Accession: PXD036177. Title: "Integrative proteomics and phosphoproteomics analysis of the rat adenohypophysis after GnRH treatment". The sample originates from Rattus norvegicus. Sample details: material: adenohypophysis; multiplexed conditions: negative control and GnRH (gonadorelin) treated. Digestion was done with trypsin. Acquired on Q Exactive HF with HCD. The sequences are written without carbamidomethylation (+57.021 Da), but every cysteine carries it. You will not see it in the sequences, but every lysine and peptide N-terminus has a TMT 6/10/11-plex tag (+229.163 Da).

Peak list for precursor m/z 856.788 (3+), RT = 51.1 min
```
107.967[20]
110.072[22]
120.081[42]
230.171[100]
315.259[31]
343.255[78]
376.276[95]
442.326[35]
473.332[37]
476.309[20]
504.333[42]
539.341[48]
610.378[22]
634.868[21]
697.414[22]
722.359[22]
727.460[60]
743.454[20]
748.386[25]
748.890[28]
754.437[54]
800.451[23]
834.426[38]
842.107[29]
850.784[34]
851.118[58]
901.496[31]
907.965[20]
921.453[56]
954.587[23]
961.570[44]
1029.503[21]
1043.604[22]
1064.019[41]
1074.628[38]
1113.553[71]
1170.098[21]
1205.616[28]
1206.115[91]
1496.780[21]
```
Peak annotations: 376.276: y1 +K, 539.341: y2 +Y, 610.378: y3 +A, 697.414: y4 +S, 754.437: y5 +G, 901.496: y6 +F, 921.453: y15^2, 1064.019: y18^2 +GLD, 1113.553: y19^2 +V, 343.255: b1 +I, 442.326: b2 +V, 727.460: b5 +GLD, 954.587: b7 +QV, 315.259: a1, 850.784: precursor-H2O^3, 851.118: precursor-NH3^3, 120.081: immonium F, 230.171: tag ion
Top hit: IVGLDQVTGMTETAFGSAYK plus a sodium ion in place of a proton (+21.982 Da), site not determined
Estimated confidence: 90%
Source protein: Myosin-10 (Myh10, Q9JLT0)
Measured neutral mass: 2567.342 Da